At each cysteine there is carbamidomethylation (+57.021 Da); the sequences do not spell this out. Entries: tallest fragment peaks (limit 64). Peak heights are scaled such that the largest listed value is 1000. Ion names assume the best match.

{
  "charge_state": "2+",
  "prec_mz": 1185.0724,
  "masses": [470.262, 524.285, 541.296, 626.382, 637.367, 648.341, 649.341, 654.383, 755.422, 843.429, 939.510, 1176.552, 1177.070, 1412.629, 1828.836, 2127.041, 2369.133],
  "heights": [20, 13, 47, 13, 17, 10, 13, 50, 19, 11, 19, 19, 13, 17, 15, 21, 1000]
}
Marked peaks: 648.341: y5 | 1412.629: y11 | 1828.836: y15 | 470.262: b4 | 541.296: b5 +A | 654.383: b6 +L | 755.422: b7 +T | 637.367: b6-NH3 | 939.510: b9-H2O | 1176.552: parent-NH3++ | 2369.133: parent
Proposed peptide: ENLLALTTTYYN(deam)EGHCVLEK (75%)
Observed mass: 2368.130 Da

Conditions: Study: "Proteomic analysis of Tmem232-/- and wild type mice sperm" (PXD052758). Sample from Mus musculus. Recorded for this sample: material: sperm from caudal epididymis; time: 8 weeks old; multiplexed genotypes: Tmem232 knockout and wild type. Digestion enzyme: trypsin. Instrument | timsTOF Pro. Processing: isotope clusters collapsed and converted to charge 1; other peaks left as measured.